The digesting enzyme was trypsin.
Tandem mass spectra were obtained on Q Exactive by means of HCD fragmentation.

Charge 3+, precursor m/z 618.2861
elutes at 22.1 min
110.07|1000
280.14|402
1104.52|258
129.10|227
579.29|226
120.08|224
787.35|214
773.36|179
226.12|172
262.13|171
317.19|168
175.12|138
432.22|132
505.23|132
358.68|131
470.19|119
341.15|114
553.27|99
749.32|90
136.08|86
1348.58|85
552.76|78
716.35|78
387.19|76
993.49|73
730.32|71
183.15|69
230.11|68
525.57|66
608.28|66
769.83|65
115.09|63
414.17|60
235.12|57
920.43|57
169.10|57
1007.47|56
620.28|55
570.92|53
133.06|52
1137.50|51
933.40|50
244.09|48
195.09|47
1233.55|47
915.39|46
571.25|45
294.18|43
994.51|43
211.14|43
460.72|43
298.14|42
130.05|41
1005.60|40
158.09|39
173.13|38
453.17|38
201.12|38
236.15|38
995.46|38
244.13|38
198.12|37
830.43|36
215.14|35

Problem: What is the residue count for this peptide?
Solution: Residues: 17.

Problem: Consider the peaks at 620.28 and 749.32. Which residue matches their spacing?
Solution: Gap of 129.04 observed, consistent with residue mass 129.04 for glutamate (E).

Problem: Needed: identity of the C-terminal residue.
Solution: Arginine (R).

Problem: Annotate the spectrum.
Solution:
- H immonium, 110.07
- a2, 115.09
- F immonium, 120.08
- y1-NH3, 158.09
- y1, 175.12
- internal GH, 195.09
- internal PQ-CO, 198.12
- internal PQ, 226.12
- internal HP, 235.12
- internal QD, 244.09
- b3-H2O, 262.13
- b3, 280.14
- y3, 317.19
- internal PQD, 341.15
- y6++, 358.68
- y7++, 387.19
- y4, 432.22
- y8++, 460.72
- internal PQDE, 470.19
- y10++, 552.76
- y10++ isotope, 553.27
- y15+++, 570.92
- y5, 579.29
- y11-H2O++, 608.28
- b6, 620.28
- y6, 716.35
- y13-NH3++, 730.32
- b7, 749.32
- y7, 773.36
- y14++, 787.35
- b9-H2O, 915.39
- y8, 920.43
- b9, 933.40
- y9, 1007.47
- y10, 1104.52
- b11, 1137.50
- y11, 1233.55
- y12, 1348.58

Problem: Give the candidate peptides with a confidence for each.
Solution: AAHPQDEPSFGHFDAAR
Estimated probability: 0.99